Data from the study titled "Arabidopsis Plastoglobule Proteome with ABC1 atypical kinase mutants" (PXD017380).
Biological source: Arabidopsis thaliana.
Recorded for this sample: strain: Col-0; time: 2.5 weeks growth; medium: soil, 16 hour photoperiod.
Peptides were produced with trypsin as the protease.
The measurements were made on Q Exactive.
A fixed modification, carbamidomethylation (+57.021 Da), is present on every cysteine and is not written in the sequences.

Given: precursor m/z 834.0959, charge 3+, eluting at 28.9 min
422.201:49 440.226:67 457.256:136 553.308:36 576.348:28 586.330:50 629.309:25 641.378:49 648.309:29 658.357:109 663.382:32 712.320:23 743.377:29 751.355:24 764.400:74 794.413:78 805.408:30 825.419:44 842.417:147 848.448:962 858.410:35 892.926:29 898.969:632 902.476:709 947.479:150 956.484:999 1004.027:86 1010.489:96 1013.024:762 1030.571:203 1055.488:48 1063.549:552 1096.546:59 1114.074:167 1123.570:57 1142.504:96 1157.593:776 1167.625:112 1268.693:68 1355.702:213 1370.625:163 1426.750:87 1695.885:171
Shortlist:
  SVSTTLDTPATASTHKPFPAEVSR, confident, 99%
Mods: none
Calculated monoisotopic mass: 2499.2605 Da
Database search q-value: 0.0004
Measured neutral mass: 2499.266 Da
Cleavage: one end was not made by the enzyme
Ions assigned: y6 658.36, y14^2 764.40, y16^2 848.45, y17^2 898.97, y8 902.48, y18-18^2 947.48, y18^2 956.48, y19-18^2 1004.03, y19^2 1013.02, y9 1030.57, y20^2 1063.55, y21^2 1114.07, y22^2 1157.59, y10 1167.63, y11 1268.69, y12 1355.70, y13 1426.75